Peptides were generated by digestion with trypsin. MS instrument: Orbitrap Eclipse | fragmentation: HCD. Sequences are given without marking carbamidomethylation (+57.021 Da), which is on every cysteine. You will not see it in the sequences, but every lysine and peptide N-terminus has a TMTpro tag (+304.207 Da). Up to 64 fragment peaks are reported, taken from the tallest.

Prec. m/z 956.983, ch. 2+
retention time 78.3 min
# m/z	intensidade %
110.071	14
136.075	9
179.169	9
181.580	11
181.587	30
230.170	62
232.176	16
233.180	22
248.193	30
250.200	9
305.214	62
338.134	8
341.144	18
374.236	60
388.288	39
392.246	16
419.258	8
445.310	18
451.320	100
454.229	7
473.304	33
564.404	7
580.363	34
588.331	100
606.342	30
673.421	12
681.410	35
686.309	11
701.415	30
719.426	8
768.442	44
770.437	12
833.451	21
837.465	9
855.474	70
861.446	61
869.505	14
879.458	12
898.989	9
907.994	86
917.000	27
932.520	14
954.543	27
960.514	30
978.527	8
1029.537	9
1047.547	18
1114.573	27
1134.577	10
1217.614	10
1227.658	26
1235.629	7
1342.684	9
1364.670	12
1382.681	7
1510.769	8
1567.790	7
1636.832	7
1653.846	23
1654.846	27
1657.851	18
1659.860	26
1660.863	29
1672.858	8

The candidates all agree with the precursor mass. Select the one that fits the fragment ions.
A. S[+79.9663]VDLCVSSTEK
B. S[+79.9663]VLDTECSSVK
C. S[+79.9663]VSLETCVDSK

S[+79.9663]VDLCVSSTEK (A). The counts of b and y ions that match are 10 for A, 3 for B and 2 for C.

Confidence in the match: confident
Identified fragments:
451.320,y(1)
580.363,y(2)
681.410,y(3)
768.442,y(4)
855.474,y(5)
954.543,y(6)
1114.573,y(7)
1227.658,y(8)
1342.684,y(9)
686.309,b(3)
837.465,y(5)-H2O
473.304,b(2)-H3PO4
588.331,b(3)-H3PO4
701.415,b(4)-H3PO4
861.446,b(5)-H3PO4
960.514,b(6)-H3PO4
1047.547,b(7)-H3PO4
1134.577,b(8)-H3PO4
1235.629,b(9)-H3PO4
1364.670,b(10)-H3PO4
907.994,prec-H3PO4++
305.214,whole tag